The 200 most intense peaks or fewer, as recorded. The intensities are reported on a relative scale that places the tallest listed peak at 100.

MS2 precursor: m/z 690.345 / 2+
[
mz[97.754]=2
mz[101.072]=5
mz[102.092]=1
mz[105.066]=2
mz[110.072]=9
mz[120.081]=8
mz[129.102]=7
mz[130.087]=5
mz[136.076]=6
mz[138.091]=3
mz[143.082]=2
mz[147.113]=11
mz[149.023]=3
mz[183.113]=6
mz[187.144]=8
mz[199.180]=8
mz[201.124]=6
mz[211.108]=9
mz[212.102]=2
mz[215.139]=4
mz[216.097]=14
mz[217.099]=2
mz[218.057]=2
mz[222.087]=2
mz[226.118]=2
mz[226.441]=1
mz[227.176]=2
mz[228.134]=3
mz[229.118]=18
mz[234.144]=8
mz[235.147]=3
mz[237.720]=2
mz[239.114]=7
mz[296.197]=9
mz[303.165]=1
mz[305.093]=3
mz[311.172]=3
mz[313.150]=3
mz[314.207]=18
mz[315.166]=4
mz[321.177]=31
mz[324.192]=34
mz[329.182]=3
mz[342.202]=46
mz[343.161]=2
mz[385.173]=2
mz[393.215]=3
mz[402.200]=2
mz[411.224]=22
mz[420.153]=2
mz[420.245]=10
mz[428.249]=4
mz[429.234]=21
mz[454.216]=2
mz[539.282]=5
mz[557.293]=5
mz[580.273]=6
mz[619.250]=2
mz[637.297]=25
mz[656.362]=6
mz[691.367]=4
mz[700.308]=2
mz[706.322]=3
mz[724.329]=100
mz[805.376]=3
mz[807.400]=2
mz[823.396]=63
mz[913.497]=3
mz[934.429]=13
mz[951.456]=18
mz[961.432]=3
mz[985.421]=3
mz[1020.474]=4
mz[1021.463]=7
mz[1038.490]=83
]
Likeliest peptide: [+27.9949]-VTISQVSGC[+57.0215]VSSK (confidence 0.80); VT[+27.9949]ISQVSGC[+57.0215]VSSK (confidence 0.10)
The fragments leave the site open.
Protein: SprC (sprC, A1E5U3) | Location: 376-388 | Species: Flavobacterium johnsoniae
Interpreted peaks for the first candidate: imm. Q (101.072), y1-H2O (129.102), y1-NH3 (130.087), y1 (147.113), int TI-CO (187.144), a2 (201.124), b2-H2O (211.108), int TI (215.139), int SQ (216.097), int SQ M+1 (217.099), int QV (228.134), b2 (229.118), y2 (234.144), y2 M+1 (235.147), y3-H2O (303.165), int SGC[+57.0215] (305.093), int ISQ-H2O (311.172), a3 (314.207), int SQV (315.166), y3 (321.177), b3-H2O (324.192), int ISQ (329.182), b3 (342.202), int SQVS (402.200), b4-H2O (411.224), y4 (420.245), int ISQV (428.249), b4 (429.234), b5-H2O (539.282), b5 (557.293), y5 (580.273), y6 (637.297), b6 (656.362), y7-H2O (706.322), y7 (724.329), y8 (823.396), y9-NH3 (934.429), y9 (951.456), y10-H2O (1020.474), y10-NH3 (1021.463), y10 (1038.490)

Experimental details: Sample species: Flavobacterium johnsoniae. The digesting enzyme was trypsin. These spectra were measured on Q Exactive Plus. The peak lists were processed by MaxQuant, which moves fragments of known charge to their 1+ m/z.